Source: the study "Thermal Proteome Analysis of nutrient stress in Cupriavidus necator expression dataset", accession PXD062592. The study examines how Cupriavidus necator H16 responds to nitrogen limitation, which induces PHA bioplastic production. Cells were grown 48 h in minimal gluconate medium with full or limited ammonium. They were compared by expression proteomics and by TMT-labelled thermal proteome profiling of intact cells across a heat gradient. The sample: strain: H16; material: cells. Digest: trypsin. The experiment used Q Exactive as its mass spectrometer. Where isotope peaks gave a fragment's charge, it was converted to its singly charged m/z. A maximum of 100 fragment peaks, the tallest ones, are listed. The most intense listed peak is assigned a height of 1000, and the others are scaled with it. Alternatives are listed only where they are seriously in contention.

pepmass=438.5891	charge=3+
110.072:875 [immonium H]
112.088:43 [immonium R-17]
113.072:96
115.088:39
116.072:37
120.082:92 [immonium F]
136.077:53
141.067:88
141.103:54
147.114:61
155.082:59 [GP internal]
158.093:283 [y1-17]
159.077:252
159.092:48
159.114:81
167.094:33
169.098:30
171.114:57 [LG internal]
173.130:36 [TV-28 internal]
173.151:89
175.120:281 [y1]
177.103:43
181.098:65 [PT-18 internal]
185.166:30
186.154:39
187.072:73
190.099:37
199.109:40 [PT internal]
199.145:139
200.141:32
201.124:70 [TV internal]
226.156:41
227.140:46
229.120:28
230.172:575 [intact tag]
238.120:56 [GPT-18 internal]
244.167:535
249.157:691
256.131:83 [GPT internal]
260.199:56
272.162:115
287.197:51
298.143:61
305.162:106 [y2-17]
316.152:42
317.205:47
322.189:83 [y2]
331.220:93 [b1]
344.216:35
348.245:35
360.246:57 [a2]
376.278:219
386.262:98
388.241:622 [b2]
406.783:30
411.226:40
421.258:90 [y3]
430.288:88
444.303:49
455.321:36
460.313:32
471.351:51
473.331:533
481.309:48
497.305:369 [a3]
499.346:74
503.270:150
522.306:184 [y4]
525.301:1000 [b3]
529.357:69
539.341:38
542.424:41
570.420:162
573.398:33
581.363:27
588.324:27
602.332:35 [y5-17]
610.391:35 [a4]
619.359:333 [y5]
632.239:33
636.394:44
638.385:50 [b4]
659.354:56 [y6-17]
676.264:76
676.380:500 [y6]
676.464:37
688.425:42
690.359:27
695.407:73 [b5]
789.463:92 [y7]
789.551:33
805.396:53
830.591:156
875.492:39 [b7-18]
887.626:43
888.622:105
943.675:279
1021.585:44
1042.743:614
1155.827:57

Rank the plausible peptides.
(tmt)-TGHLGPTVFR 99%

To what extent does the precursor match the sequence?
The calculated m/z comes out at 438.5891, for an error of 0.0 ppm.

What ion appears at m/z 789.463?
The peak at m/z 789.463 is assigned to y7, which represents the last 7 residues (LGPTVFR), charge 1+.